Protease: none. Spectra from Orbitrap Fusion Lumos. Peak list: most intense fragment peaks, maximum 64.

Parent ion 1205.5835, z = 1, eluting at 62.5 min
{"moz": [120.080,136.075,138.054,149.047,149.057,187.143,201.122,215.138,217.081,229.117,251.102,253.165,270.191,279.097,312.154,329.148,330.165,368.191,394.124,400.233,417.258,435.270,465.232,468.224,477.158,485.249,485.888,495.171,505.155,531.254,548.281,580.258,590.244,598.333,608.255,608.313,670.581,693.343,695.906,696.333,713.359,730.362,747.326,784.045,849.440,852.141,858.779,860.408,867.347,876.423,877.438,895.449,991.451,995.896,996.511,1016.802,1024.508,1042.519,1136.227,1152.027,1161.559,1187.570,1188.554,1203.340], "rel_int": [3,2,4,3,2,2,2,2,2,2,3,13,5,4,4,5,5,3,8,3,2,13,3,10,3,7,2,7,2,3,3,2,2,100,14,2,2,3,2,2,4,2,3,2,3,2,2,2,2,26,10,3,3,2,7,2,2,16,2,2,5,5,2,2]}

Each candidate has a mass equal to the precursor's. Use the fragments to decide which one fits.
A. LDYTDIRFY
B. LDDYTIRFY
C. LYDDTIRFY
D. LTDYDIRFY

D, namely LTDYDIRFY. Count of matched b and y ions: 8 for A, 7 for B, 6 for C and 11 for D.

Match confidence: 0.99
Fragment assignments: 329.15 -> y2+, 485.25 -> y3+, 598.33 -> y4+, 713.36 -> y5+, 876.42 -> y6+, 991.45 -> y7+, 215.14 -> b2+, 330.17 -> b3+, 608.26 -> b5+, 877.44 -> b7+, 1024.51 -> b8+, 696.33 -> y5-NH3+, 590.24 -> b5-H2O+, 860.41 -> b7-NH3+, 187.14 -> a2+, 580.26 -> a5+, 849.44 -> a7+, 996.51 -> a8+, 1187.57 -> p-H2O+, 1188.55 -> p-NH3+, 201.12 -> DI-CO internal, 217.08 -> TD internal, 229.12 -> DI internal, 251.10 -> DY-CO internal, 270.19 -> IR internal, 279.10 -> DY internal, 394.12 -> DYD internal, 417.26 -> IRF internal, 495.17 -> TDYD internal, 548.28 -> YDIR internal, 120.08 -> immonium F, 136.08 -> immonium Y